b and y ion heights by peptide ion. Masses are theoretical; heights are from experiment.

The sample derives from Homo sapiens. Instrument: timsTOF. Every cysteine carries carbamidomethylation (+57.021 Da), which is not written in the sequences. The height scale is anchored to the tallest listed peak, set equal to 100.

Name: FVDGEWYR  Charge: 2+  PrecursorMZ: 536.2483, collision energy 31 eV
(247.144 : 6) = b(2)
(338.182 : 4) = y(2)
(362.171 : 9) = b(3)
(419.193 : 3) = b(4)
(524.262 : 29) = y(3)
(653.304 : 12) = y(4)
(710.326 : 52) = y(5)
(825.353 : 100) = y(6)
(897.378 : 5) = b(7)
(924.421 : 26) = y(7)

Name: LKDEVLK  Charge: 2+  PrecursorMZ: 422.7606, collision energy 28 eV
(242.186 : 33) = b(2)
(260.197 : 40) = y(2)
(357.213 : 28) = b(3)
(359.265 : 33) = y(3)
(486.256 : 48) = b(4)
(488.308 : 29) = y(4)
(585.324 : 63) = b(5)
(603.335 : 70) = y(5)
(698.408 : 50) = b(6)
(731.430 : 100) = y(6)

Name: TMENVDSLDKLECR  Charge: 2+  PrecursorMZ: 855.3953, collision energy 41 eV
(362.138 : 100) = b(3)
(464.192 : 79) = y(3)
(476.181 : 88) = b(4)
(575.249 : 37) = b(5)
(577.276 : 74) = y(4)
(690.276 : 40) = b(6)
(705.371 : 64) = y(5)
(820.398 : 55) = y(6)
(933.482 : 18) = y(7)
(1005.419 : 28) = b(9)
(1020.514 : 56) = y(8)
(1135.541 : 33) = y(9)
(1234.610 : 51) = y(10)
(1348.653 : 55) = y(11)

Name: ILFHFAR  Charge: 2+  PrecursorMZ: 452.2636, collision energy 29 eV
(227.175 : 40) = b(2)
(393.224 : 100) = y(3)
(530.283 : 52) = y(4)
(677.352 : 64) = y(5)
(790.436 : 54) = y(6)

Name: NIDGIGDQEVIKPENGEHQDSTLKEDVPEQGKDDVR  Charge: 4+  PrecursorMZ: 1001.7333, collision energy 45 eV
(343.161 : 61) = b(3)
(400.183 : 50) = b(4)
(522.259 : 100) = y(9)++
(570.288 : 49) = b(6)
(685.315 : 11) = b(7)
(840.415 : 43) = b(16)++
(942.416 : 32) = b(9)
(1041.485 : 69) = b(10)
(1043.512 : 60) = y(9)
(1142.580 : 29) = y(10)
(1245.591 : 87) = b(23)++
(1248.583 : 47) = y(22)++

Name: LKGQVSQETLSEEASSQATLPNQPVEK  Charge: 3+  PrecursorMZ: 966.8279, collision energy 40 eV
(406.219 : 69) = y(7)++
(472.277 : 29) = y(4)
(526.335 : 39) = b(5)
(600.335 : 32) = y(5)
(613.367 : 21) = b(6)
(650.841 : 84) = b(12)++
(656.349 : 37) = y(12)++
(714.378 : 33) = y(6)
(715.362 : 21) = b(13)++
(735.383 : 61) = y(14)++
(750.881 : 39) = b(14)++
(794.397 : 17) = b(15)++
(811.431 : 100) = y(7)
(907.942 : 26) = y(17)++
(924.515 : 51) = y(8)
(937.461 : 85) = b(18)++
(987.984 : 20) = b(19)++
(1025.563 : 23) = y(9)
(1044.526 : 18) = b(20)++
(1096.600 : 19) = y(10)
(1224.658 : 36) = y(11)
(1311.690 : 17) = y(12)
(1376.685 : 32) = b(26)++

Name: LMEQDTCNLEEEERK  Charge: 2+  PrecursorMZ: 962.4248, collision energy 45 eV
(561.299 : 65) = y(4)
(819.384 : 100) = y(6)
(932.468 : 90) = y(7)
(1046.511 : 48) = y(8)
(1105.465 : 50) = b(9)

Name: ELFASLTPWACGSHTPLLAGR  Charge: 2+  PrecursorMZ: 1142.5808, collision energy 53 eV
(243.134 : 88) = b(2)
(390.202 : 68) = b(3)
(626.398 : 100) = y(6)
(661.356 : 53) = b(6)
(727.446 : 21) = y(7)
(762.403 : 82) = b(7)
(864.505 : 67) = y(8)
(1008.559 : 44) = y(10)
(1425.706 : 18) = y(13)